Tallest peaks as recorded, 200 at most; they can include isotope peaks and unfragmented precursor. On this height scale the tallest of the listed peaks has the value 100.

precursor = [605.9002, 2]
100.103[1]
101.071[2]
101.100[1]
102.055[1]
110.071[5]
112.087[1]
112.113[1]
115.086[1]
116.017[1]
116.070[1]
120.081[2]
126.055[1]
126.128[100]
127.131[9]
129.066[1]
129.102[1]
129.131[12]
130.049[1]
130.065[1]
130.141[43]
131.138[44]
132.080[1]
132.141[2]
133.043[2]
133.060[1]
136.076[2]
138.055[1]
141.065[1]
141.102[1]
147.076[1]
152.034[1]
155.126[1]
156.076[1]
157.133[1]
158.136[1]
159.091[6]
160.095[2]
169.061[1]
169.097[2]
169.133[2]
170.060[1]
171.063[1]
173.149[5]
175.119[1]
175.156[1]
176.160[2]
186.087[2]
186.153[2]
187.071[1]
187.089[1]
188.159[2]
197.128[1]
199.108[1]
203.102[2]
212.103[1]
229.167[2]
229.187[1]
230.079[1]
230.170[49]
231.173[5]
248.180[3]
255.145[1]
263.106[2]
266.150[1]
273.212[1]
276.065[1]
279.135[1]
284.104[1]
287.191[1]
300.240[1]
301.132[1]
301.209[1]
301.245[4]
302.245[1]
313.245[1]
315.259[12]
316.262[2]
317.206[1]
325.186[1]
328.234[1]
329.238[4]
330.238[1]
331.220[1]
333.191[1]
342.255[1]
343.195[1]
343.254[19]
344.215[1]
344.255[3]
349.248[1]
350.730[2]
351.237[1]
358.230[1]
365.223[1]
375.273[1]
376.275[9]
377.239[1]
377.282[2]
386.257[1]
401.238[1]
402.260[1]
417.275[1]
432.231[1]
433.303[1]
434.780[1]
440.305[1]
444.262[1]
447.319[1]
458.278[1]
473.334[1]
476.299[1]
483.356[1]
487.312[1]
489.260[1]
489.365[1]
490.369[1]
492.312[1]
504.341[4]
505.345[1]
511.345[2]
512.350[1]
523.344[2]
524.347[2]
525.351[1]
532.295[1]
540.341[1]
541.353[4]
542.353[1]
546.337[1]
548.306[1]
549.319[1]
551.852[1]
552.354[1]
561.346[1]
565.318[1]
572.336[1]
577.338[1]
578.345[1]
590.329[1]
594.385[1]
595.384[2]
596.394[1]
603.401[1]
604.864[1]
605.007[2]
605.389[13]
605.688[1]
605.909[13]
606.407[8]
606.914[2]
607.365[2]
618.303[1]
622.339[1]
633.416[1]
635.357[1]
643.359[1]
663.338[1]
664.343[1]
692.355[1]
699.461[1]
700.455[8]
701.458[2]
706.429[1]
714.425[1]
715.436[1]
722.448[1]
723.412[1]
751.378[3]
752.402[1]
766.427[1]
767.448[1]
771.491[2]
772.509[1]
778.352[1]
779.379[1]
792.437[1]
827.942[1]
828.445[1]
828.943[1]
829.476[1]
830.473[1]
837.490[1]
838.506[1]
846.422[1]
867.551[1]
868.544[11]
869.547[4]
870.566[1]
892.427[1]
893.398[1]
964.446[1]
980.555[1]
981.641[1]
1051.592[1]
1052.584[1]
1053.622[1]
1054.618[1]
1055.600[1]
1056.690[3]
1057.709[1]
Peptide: [+229.1629]-LPAPVQK[+229.1629]
Reliability: 98%
Elemental formula: C51[13C]8H101N11[15N]2O13
Precursor error: +0.6 ppm
Explained intensity: 64%
Precursor neutral mass: 1209.786 Da
Cleavage: one end was not made by the enzyme
Order not shown by the fragments: none
Annotated peaks:
y1: 376.275
y2: 504.341
y3: 603.401
y4: 700.455
y4++: 350.730
y5: 771.491
y6: 868.544
y6++: 434.780
b1: 343.254
b2: 440.305
b3: 511.345
y2-NH3: 487.312
a1: 315.259
a3: 483.356
int. PAP: 266.150
int. PVQ: 325.186
immonium Q: 101.071
intact tag: 230.170
reporter ion: 126.128
reporter ion: 127.131
reporter ion: 129.131
reporter ion: 130.141
reporter ion: 131.138
reporter ion M+1: 132.141
intact tag M+1: 231.173
a1 M+1: 316.262
b1 M+1: 344.255
y1 M+1: 377.282
y2 M+1: 505.345
b3 M+1: 512.350
y4 M+1: 701.458
y6 M+1: 869.547

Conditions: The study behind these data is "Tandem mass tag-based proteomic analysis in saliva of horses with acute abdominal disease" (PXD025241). The material is from Equus caballus. Sample conditions: material: saliva; mixed conditions: acute abdominal disease and healthy horses with pooled internal standard. Peptides were generated by digestion with trypsin. The instrument in this experiment was Q Exactive Plus.